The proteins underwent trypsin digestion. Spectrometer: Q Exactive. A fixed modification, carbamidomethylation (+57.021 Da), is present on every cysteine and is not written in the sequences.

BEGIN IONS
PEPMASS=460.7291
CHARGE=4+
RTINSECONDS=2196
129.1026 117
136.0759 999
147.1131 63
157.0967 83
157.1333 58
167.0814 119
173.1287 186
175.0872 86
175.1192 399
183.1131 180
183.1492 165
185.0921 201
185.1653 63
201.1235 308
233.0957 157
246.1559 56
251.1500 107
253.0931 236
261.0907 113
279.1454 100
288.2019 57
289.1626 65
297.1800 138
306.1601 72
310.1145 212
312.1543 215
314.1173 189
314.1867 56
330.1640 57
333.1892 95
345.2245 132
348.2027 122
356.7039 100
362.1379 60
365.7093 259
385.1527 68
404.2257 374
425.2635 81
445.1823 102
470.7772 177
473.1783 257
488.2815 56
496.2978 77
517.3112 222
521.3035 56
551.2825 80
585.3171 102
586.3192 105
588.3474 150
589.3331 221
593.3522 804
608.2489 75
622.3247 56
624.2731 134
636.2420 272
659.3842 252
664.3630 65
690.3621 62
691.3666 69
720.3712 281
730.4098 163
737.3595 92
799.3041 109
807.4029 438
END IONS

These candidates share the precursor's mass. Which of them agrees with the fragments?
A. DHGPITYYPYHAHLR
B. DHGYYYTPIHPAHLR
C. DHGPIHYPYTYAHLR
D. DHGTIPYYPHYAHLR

B. Per candidate, the matched b and y ions number 6 for A, 17 for B, 6 for C and 6 for D.

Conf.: 99%
Identified fragments: 136.08 immonium Y, 175.12 y1, 251.15 internal-IH, 253.09 b2, 288.20 y2, 297.18 y5²⁺, 310.11 b3, 314.19 y8³⁺, 348.20 internal-PIH, 365.71 y6²⁺, 425.26 y3, 445.18 a4, 470.78 y8²⁺, 473.18 b4, 496.30 y4, 521.30 y9²⁺, 593.35 y5, 608.25 a5, 624.27 b10²⁺, 636.24 b5, 730.41 y6, 799.30 b6